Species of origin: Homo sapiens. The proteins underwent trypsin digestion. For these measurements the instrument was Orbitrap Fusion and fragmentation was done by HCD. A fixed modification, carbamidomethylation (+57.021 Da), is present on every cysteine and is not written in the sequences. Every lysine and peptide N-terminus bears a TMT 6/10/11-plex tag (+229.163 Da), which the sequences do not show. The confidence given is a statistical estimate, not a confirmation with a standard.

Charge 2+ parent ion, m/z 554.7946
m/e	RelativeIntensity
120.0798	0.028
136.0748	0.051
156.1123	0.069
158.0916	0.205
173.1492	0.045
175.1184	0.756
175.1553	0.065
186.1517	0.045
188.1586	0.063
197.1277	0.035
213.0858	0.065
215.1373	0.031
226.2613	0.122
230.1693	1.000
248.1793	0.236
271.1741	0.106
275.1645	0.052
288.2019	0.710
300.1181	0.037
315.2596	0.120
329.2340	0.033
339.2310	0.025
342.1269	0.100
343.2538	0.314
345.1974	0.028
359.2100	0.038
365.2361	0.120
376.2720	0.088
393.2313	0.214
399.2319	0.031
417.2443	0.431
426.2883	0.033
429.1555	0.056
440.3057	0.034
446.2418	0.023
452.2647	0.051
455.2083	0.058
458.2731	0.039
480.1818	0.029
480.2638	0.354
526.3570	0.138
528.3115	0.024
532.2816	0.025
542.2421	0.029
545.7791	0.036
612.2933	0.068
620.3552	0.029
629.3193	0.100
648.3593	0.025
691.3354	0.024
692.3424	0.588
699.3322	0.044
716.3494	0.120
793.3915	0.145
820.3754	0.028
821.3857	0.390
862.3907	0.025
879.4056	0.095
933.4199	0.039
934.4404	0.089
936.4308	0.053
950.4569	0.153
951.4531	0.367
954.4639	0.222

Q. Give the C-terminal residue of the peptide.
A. Arginine, written R.

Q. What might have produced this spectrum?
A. YSPDELR
How sure: confident

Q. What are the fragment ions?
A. immonium Y (136.07), y1-17 (158.09), y1 (175.12), internal PD (213.09), tag ion (230.17), y2-17 (271.17), y2 (288.20), internal SPD (300.12), internal PDE (342.13), a1 (365.24), b1 (393.23), y3-18 (399.23), y3 (417.24), a2 (452.26), internal PDEL (455.21), b2 (480.26), y5-17 (612.29), y5 (629.32), b4 (692.34), y6-17 (699.33), y6 (716.35), a5 (793.39), b5 (821.39)

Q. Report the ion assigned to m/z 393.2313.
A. Peak m/z 393.2313 -> b1: the first residue (Y), charge 1+.